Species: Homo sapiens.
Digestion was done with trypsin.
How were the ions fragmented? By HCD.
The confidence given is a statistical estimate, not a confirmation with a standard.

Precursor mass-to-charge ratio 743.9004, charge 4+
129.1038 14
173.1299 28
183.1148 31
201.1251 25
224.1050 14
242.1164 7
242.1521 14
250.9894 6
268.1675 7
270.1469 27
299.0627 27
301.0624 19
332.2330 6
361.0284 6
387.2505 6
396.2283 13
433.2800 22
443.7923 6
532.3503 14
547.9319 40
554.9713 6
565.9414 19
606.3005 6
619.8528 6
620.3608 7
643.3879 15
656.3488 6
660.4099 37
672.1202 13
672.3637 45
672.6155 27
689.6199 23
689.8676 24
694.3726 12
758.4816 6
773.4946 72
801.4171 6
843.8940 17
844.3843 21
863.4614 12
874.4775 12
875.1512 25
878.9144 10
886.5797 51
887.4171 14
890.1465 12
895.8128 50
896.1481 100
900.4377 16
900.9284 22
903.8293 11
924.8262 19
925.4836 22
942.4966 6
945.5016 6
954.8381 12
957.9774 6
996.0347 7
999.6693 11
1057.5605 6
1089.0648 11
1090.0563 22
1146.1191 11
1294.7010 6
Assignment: ISSPGLQLWTHYDVM[+15.9949]DNLLIQVTGKK, probability 0.99
Formula: C134H214N34O40S; Precursor mass error: +8.3 ppm; Backbone bonds with an ion: 13 of 25; Source protein: tRNA wybutosine-synthesizing protein 5 (TYW5, A2RUC4); Position in protein: 150-175; Organism: Homo sapiens; Order taken from the database: I1-S2, G5-L8, H11-N17, G24-K26
Fragment annotation:
129.1038 14 y1-18
173.1299 28 a2
183.1148 31 b2-18
201.1251 25 b2
224.1050 14 int(SPG-18)
242.1164 7 int(SPG)
242.1521 14 unknown
250.9894 6 unknown
268.1675 7 int(PGL)
270.1469 27 b3-18
299.0627 27 unknown
301.0624 19 unknown
332.2330 6 y3
361.0284 6 unknown
387.2505 6 y7^2
396.2283 13 int(PGLQ)
433.2800 22 y4
443.7923 6 y8^2
532.3503 14 y5
547.9319 40 unknown
554.9713 6 unknown
565.9414 19 unknown
606.3005 6 unknown
619.8528 6 unknown
620.3608 7 unknown
643.3879 15 y6-17
656.3488 6 unknown
660.4099 37 y6
672.1202 13 unknown
672.3637 45 unknown
672.6155 27 unknown
689.6199 23 unknown
689.8676 24 unknown
694.3726 12 unknown
758.4816 6 unknown
773.4946 72 y7
801.4171 6 unknown
843.8940 17 unknown
844.3843 21 unknown
863.4614 12 y22^3
874.4775 12 unknown
875.1512 25 unknown
878.9144 10 unknown
886.5797 51 y8
887.4171 14 unknown
890.1465 12 unknown
895.8128 50 y23^3
896.1481 100 y23^3+i
900.4377 16 unknown
900.9284 22 unknown
903.8293 11 unknown
924.8262 19 y24^3
925.4836 22 unknown
942.4966 6 unknown
945.5016 6 y16^2
954.8381 12 unknown
957.9774 6 unknown
996.0347 7 y17^2
999.6693 11 y9
1057.5605 6 unknown
1089.0648 11 y18^2
1090.0563 22 unknown
1146.1191 11 unknown
1294.7010 6 y22^2